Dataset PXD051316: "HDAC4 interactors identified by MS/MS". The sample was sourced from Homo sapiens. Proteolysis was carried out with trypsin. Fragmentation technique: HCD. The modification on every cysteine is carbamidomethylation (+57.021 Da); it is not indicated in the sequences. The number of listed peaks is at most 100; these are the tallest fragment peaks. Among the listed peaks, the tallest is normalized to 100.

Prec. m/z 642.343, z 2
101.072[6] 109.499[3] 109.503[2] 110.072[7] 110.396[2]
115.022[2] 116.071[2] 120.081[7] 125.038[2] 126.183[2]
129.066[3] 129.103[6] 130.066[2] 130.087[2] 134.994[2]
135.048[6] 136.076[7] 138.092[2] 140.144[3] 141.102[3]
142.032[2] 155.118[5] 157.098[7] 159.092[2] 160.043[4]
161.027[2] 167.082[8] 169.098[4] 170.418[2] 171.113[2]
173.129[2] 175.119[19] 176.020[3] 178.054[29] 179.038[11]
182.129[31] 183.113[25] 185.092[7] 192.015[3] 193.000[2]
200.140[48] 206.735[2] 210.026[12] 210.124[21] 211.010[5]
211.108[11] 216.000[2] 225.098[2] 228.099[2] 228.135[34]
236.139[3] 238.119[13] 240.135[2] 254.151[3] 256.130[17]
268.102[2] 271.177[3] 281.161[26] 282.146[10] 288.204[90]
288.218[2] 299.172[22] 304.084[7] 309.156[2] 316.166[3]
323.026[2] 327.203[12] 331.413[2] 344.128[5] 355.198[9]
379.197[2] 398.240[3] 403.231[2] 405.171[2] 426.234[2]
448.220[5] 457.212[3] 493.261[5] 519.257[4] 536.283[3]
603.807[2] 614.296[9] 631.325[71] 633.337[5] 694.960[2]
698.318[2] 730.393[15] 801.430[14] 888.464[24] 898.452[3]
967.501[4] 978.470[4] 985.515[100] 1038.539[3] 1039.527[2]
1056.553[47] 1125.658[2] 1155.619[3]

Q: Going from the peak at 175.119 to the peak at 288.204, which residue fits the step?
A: The separation is 113.085, consistent with leucine or isoleucine (L/I) at residue mass 113.084.

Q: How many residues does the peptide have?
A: 12 residues long.

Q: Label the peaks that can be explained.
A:
y1: 175.119
y2: 288.204
y3: 403.231
y5: 631.325
y6: 730.393
y7: 801.430
y8: 888.464
y9: 985.515
y9^2+: 493.261
y10: 1056.553
y11: 1155.619
b2: 228.135
b3: 299.172
y5-NH3: 614.296
y9-H2O: 967.501
y10-H2O: 1038.539
y10-NH3: 1039.527
b2-H2O: 210.124
b2-NH3: 211.108
b3-H2O: 281.161
b3-NH3: 282.146
b4-NH3: 379.197
b6-H2O: 536.283
b10-H2O: 978.470
a1: 101.072
a2: 200.140
a3: 271.177
p-H2O^2+: 633.337
internal-AP-CO: 141.102
internal-PS-CO: 157.098
internal-PS-H2O: 167.082
internal-AP: 169.098
internal-VA: 171.113
internal-PS: 185.092
internal-APS-H2O: 238.119
internal-APS: 256.130
internal-PMD: 344.128
internal-VAPS: 355.198
internal-PMDL: 457.212

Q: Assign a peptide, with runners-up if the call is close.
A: QVAPSAVPMDLR
P(correct): 0.99

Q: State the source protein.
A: Histone deacetylase 4 (HDAC4, P56524), residues 41 to 52.

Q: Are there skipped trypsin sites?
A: There are none.